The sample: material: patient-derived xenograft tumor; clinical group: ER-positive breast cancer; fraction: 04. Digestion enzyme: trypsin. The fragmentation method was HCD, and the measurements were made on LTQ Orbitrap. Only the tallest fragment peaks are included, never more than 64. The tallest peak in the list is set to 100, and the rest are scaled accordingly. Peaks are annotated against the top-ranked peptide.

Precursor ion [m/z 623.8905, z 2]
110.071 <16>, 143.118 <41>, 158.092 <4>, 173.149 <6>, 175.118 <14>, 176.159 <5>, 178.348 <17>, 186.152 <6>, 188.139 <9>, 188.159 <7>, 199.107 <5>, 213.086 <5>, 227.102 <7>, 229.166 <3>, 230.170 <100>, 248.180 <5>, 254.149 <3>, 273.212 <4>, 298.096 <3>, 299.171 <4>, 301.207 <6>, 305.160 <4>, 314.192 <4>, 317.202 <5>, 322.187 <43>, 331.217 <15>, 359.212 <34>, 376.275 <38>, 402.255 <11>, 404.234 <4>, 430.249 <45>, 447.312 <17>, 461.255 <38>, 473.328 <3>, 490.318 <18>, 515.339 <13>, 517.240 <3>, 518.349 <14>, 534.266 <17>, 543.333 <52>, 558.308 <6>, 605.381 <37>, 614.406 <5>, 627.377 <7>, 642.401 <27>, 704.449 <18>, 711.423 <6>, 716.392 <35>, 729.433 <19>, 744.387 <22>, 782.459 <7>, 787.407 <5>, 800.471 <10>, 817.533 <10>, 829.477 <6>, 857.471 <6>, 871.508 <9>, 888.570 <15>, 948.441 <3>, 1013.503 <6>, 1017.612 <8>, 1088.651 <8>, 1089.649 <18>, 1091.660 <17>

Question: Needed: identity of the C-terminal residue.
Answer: Lysine, K.

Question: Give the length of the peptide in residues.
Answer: The peptide is 8 residues long.

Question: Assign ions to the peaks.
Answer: 376.275 = y1; 447.312 = y2; 518.349 = y3; 605.381 = y4; 704.449 = y5; 817.533 = y6; 888.570 = y7; 359.212 = b1; 430.249 = b2; 543.333 = b3; 642.401 = b4; 729.433 = b5; 800.471 = b6; 871.508 = b7; 711.423 = b5-H2O; 782.459 = b6-H2O; 331.217 = a1; 402.255 = a2; 515.339 = a3; 614.406 = a4; 230.170 = cleaved tag

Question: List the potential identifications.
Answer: (tmt)-EALVSAAK(tmt) (99%)

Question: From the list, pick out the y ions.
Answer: y1, y2, y3, y4, y5, y6 and y7.

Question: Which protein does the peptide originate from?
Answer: Coiled-coil domain-containing protein 91 (CCDC91, Q7Z6B0, Homo sapiens), residues 301 to 308.